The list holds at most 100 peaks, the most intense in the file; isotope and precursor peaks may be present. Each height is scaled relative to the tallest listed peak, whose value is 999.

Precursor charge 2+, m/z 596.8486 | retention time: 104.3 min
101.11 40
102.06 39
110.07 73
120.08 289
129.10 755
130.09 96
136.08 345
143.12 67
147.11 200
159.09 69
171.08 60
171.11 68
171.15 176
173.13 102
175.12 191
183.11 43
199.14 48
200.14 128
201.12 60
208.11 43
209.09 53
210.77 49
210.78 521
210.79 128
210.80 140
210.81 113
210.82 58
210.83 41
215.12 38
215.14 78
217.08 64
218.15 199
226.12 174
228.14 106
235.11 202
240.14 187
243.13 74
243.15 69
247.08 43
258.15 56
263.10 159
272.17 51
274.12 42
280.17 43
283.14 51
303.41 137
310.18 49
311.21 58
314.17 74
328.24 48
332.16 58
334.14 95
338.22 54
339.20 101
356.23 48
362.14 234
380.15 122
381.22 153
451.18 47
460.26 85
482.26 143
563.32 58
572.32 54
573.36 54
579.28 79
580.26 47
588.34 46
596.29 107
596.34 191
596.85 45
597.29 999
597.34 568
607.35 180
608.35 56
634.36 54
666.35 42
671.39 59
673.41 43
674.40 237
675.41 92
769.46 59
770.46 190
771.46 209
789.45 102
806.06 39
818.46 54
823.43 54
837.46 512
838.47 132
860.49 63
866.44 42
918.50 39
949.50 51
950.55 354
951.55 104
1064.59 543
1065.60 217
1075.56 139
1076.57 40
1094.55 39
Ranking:
- KNIYTLWVR: firm
Calculated mass: 1191.6764 Da
Share of listed intensity explained: 26%
Bond coverage: 6 of 8
Protein: 26-29kD-proteinase (CtsK1, Q9V3U6)
Residues: 146-154
Taxon: Drosophila melanogaster
Interpreted peaks:
175.12 y1
573.36 y4
674.40 y5
837.46 y6
950.55 y7
1064.59 y8
243.15 b2
356.23 b3
226.12 b2-17
338.22 b3-18
339.20 b3-17
101.11 a1
328.24 a3
588.34 precursor-17^2
596.85 precursor^2
136.08 immonium Y
159.09 immonium W
675.41 y5+i
838.47 y6+i
951.55 y7+i
1065.60 y8+i

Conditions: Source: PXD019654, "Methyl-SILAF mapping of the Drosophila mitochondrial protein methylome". Species: Drosophila melanogaster. Proteins were cut into peptides with trypsin. The data were collected using HCD fragmentation.